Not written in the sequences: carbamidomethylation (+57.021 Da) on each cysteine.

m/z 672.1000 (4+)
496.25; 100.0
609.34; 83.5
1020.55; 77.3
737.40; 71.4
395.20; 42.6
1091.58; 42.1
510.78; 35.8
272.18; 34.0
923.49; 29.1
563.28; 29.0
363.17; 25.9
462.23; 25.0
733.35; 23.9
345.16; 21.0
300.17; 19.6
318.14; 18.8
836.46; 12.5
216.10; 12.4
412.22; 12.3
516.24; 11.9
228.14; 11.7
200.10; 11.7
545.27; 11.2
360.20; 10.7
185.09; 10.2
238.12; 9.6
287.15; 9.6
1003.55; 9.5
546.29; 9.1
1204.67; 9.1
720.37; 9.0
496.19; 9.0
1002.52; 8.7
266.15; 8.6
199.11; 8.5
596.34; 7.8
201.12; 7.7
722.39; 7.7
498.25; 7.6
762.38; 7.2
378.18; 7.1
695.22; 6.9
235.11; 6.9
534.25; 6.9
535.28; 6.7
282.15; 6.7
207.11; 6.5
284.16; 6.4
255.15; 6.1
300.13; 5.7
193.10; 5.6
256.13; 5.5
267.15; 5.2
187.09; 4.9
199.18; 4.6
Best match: FSQVTPTSFTAQWIAPSVQLTGYR (firm)
PTMs: none | Chemical formula: C124H185N31O36 | Explained intensity: 84% | Cleavages seen: 13 of 23 | Observed mass: 2684.371 Da
Assignments: y3 395.20, y4 496.25, y5 609.34, y6 737.40, y7 836.46, y8 923.49, y9 1020.55, y9^2+ 510.78, y10 1091.58, y10^2+ 546.29, y11 1204.67, b2 235.11, b3 363.17, b4 462.23, b5 563.28, y3-NH3 378.18, y6-NH3 720.37, y6-H2O^2+ 360.20, y9-H2O 1002.52, b3-H2O 345.16, b5-H2O 545.27, a2 207.11, a5 535.28, PS internal 185.09, TP internal 199.11, AQ internal 200.10, VT internal 201.12, SQ internal 216.10, QV internal 228.14, APS-H2O internal 238.12, APS internal 256.13, PSV-H2O internal 266.15, WI-CO internal 272.18, PSV internal 284.16, WI internal 300.17, PSVQ internal 412.22, PTSFT internal 534.25

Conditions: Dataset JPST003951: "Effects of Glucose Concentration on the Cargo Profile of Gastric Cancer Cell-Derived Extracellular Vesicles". The sample originates from Mus musculus. The sample: strain: GAN-KP gastric cancer cells; material: extracellular vesicles from conditioned medium. Protease used: trypsin. MS used: Q Exactive.